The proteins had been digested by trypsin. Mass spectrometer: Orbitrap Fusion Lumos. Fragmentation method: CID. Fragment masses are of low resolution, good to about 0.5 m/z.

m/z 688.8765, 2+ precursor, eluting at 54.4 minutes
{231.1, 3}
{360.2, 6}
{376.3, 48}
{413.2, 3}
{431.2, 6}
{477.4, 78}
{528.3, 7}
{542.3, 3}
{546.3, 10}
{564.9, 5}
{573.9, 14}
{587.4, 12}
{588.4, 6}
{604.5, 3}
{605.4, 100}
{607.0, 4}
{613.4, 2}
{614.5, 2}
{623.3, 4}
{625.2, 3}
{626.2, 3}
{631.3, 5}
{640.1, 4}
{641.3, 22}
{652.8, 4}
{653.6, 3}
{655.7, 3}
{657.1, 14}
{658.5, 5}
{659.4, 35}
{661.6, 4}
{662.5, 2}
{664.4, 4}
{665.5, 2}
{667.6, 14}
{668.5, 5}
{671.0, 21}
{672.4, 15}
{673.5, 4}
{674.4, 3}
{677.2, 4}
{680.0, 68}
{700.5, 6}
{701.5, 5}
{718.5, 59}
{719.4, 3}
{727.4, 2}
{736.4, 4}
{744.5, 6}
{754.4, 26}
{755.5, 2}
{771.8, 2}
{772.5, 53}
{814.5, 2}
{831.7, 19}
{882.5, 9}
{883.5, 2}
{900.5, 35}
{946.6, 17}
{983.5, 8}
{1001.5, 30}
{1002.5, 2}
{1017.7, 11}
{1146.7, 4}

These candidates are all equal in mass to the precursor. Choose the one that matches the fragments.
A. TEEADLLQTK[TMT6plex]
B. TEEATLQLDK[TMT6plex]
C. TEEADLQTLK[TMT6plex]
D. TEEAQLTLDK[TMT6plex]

Answer: A

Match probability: 99%
Fragment assignments: b2 (231.1), b3 (360.2), y1 (376.3), b4-H2O (413.2), b4 (431.2), y2 (477.4), b5-H2O (528.3), b5 (546.3), y8++ (573.9), y3-H2O (587.4), y3 (605.4), b6-H2O (641.3), b6 (659.4), precursor-H2O++ (680.0), y4-H2O (700.5), y4 (718.5), y4 isotope (719.4), a7 (744.5), b7-H2O (754.4), b7-H2O isotope (755.5), b7 (772.5), y5 (831.7), b8-H2O (882.5), b8 (900.5), y6 (946.6), b9-H2O (983.5), b9 (1001.5), b9 isotope (1002.5), y7 (1017.7), y8 (1146.7)